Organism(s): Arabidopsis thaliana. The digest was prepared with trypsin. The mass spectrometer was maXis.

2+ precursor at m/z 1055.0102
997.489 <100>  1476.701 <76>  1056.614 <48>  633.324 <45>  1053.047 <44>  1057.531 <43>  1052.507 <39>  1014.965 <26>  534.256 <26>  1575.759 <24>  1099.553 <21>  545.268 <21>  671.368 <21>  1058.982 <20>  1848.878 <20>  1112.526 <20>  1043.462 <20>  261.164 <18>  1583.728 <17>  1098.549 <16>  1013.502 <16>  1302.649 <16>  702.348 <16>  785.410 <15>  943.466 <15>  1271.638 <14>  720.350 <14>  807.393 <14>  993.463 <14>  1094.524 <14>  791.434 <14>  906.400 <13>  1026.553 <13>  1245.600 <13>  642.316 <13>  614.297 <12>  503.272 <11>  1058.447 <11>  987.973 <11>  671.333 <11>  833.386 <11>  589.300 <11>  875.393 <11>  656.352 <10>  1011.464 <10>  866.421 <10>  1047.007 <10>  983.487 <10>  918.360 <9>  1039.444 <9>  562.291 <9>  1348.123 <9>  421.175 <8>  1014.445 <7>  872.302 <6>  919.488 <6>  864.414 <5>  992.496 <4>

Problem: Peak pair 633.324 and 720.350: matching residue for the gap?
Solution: Peak-to-peak difference 87.026; matches serine (S), residue mass 87.032.

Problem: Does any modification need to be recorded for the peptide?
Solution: No, nothing to report.

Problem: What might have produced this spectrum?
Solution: YDAALVSSGFTPDNPAELGGK (99%)

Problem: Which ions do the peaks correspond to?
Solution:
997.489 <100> [y10]  1476.701 <76> [y15]  1056.614 <48> [?]  633.324 <45> [b6]  1053.047 <44> [?]  1057.531 <43> [?]  1052.507 <39> [?]  1014.965 <26> [?]  534.256 <26> [b5]  1575.759 <24> [y16]  1099.553 <21> [y11 isotope]  545.268 <21> [?]  671.368 <21> [y7]  1058.982 <20> [?]  1848.878 <20> [b18]  1112.526 <20> [b11]  1043.462 <20> [?]  261.164 <18> [?]  1583.728 <17> [?]  1098.549 <16> [y11]  1013.502 <16> [?]  1302.649 <16> [y13]  702.348 <16> [b7-H2O]  785.410 <15> [y8]  943.466 <15> [?]  1271.638 <14> [?]  720.350 <14> [b7]  807.393 <14> [b8]  993.463 <14> [b10-H2O]  1094.524 <14> [b11-H2O]  791.434 <14> [?]  906.400 <13> [?]  1026.553 <13> [?]  1245.600 <13> [y12]  642.316 <13> [?]  614.297 <12> [y12-H2O++]  503.272 <11> [?]  1058.447 <11> [?]  987.973 <11> [?]  671.333 <11> [?]  833.386 <11> [?]  589.300 <11> [?]  875.393 <11> [?]  656.352 <10> [?]  1011.464 <10> [b10]  866.421 <10> [?]  1047.007 <10> [?]  983.487 <10> [a10]  918.360 <9> [?]  1039.444 <9> [?]  562.291 <9> [?]  1348.123 <9> [?]  421.175 <8> [b4]  1014.445 <7> [?]  872.302 <6> [?]  919.488 <6> [?]  864.414 <5> [b9]  992.496 <4> [?]